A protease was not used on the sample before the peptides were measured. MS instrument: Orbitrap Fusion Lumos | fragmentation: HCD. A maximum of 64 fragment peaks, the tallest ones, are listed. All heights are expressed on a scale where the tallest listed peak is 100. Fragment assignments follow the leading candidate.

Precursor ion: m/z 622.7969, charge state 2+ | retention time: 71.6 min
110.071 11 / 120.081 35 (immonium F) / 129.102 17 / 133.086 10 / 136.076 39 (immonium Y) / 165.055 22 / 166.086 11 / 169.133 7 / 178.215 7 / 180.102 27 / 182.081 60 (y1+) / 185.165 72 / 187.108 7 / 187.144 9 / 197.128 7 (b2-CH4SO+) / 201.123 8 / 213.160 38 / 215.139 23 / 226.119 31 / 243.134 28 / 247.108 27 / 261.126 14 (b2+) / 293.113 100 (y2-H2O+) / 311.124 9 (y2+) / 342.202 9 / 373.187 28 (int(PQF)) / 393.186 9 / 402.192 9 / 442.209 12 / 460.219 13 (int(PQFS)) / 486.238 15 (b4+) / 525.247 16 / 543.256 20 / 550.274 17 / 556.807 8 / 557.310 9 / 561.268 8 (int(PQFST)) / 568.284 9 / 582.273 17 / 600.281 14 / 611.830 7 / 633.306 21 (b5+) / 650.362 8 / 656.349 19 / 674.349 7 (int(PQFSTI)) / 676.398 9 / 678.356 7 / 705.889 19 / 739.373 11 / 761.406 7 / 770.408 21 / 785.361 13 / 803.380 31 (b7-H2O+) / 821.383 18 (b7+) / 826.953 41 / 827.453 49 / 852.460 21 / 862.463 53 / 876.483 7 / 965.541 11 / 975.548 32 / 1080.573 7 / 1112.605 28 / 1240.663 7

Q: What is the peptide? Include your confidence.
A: LM[Oxidation]PQFSTIEY (prob. 99%)

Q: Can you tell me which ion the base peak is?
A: The peak at m/z 293.113 is y2-H2O+: the last 2 residues (EY), charge 1+ after loss of water.